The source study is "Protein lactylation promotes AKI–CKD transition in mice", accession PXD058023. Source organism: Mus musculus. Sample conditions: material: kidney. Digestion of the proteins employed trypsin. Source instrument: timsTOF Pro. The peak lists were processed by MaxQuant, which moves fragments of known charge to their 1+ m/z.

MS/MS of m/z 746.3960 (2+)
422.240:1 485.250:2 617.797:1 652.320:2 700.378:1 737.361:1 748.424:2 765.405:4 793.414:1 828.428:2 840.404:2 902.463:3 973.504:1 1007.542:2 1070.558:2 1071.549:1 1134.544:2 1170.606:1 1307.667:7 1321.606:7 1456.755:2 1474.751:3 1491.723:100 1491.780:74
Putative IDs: {"ALHYK[hydroxyisobutyryl]ELEFQK": 0.40}
Precursor neutral mass: 1490.777 Da
Peak labels: {"parent": 1491.780, "y9": 1307.667, "b6": 828.428, "b8": 1070.558, "y7": 1007.542, "b4": 485.250, "y3": 422.240, "y8": 1170.606, "y6": 793.414}